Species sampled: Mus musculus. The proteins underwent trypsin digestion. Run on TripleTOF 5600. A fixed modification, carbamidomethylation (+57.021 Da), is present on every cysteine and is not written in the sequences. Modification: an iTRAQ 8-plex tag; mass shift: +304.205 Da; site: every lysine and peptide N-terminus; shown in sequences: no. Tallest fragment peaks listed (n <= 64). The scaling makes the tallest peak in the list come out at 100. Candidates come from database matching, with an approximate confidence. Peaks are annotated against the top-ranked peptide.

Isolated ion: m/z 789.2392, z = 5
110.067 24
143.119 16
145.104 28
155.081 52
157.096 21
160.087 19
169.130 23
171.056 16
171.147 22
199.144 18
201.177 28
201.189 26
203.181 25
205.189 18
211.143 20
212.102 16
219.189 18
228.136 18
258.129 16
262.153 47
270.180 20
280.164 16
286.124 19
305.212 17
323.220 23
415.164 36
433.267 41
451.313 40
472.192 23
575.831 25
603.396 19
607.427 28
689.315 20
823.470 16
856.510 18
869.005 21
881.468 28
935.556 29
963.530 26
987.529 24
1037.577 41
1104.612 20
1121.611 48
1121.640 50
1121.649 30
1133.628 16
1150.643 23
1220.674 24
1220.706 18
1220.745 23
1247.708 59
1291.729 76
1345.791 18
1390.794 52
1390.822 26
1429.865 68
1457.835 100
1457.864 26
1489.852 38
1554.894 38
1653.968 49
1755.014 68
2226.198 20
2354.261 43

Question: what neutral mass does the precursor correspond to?
3941.160 Da; that is (m/z − 1.00728) times 5.

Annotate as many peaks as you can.
y1 +K = 451.313; y2 +R = 607.427; y6 = 935.556; y8 +GE = 1121.611; y9 +V = 1220.706; y10 +A = 1291.729; y11 +V = 1390.794; y12 +V = 1489.852; y14^2 +GV = 823.470; b1 +Q = 433.267; b5 = 881.468; b6 +R = 1037.577; b7 +L = 1150.643; b7^2 = 575.831; b8 +P = 1247.708; b10 +PL = 1457.835; b11 +P = 1554.894; b12 +V = 1653.968; b13 +T = 1755.014; b18 = 2226.198; b20 +AG = 2354.261; y8-NH3 = 1104.612; b7-NH3 = 1133.628; b13-H2O^2 = 869.005; internal PG = 155.081; internal GV = 157.096; internal VV = 199.144; internal LP = 211.143; internal AGV = 228.136; internal VVA = 270.180; internal PGM = 286.124; internal PGME = 415.164; cleaved tag = 305.212

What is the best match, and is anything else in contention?
QGLYDRLPPLPVTPGMEGAGVVVAVGEGVGDRK 0.99

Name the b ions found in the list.
b1, b5, b6, b7, b8, b10, b11, b12, b13, b18 and b20.

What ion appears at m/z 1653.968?
The peak at m/z 1653.968 is b12: the first 12 residues (QGLYDRLPPLPV), charge 1+.

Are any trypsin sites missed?
Cleavage did not occur after R6 and R32; the total is 2.

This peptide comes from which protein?
Synaptic vesicle membrane protein VAT-1 homolog (Vat1, Q62465), residues 110 to 142.